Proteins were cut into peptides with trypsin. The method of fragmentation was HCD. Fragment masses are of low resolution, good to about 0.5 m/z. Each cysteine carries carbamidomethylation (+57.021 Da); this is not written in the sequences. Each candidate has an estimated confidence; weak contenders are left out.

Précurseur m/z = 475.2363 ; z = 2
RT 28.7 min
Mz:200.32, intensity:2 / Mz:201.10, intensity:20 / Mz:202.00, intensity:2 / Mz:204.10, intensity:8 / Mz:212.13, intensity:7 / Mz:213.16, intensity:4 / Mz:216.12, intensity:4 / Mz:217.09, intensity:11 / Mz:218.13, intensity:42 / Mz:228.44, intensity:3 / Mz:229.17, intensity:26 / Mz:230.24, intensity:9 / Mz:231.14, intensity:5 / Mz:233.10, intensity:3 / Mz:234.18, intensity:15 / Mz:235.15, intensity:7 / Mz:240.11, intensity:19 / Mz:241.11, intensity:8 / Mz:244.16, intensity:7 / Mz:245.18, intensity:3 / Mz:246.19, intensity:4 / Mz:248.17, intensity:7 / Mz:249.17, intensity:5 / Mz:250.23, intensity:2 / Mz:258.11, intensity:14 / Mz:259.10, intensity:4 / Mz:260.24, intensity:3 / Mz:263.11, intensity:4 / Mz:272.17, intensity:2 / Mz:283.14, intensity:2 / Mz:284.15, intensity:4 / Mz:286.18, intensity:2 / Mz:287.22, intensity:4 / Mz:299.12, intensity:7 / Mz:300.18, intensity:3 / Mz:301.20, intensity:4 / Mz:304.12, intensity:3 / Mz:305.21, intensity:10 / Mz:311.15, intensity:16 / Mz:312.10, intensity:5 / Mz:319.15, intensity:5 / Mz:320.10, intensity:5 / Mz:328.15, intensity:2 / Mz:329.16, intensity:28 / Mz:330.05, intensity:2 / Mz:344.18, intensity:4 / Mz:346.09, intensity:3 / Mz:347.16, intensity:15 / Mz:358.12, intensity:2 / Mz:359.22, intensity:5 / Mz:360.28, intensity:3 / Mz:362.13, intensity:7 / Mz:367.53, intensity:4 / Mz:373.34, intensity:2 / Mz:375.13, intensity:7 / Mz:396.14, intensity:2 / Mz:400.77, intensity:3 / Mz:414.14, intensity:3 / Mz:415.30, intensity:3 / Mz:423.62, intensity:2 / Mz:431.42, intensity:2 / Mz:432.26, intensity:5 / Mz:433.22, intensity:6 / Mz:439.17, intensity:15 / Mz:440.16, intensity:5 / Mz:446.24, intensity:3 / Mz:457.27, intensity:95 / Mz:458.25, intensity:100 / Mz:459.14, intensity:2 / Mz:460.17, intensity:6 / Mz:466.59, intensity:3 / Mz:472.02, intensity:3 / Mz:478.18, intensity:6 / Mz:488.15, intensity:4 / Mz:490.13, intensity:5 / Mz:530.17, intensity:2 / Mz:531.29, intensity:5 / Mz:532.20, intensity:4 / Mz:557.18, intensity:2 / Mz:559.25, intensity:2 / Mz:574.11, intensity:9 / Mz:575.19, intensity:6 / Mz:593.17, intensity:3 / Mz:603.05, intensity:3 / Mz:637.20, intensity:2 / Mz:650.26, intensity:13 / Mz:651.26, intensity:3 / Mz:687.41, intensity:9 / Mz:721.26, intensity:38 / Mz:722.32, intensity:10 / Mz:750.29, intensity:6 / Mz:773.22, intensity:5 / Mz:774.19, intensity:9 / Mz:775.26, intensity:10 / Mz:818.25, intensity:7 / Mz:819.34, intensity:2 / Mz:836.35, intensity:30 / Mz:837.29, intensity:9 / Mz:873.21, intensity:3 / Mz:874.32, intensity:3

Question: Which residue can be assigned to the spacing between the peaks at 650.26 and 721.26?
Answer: That is a gap of 71.00, so it matches alanine (A) (residue mass 71.04).

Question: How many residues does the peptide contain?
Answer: It has 9 residues.

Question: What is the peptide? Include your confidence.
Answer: LDAGDMISK - 0.99

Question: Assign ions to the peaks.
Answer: 234.18 -> y2, 347.16 -> y3, 478.18 -> y4, 240.11 -> y4^2, 650.26 -> y6, 721.26 -> y7, 836.35 -> y8, 229.17 -> b2, 216.12 -> y2-18, 217.09 -> y2-17, 201.10 -> a2, 272.17 -> a3, 329.16 -> y3-18 or a4, 651.26 -> y6 M+1, 722.32 -> y7 M+1, 837.29 -> y8 M+1

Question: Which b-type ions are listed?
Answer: b2.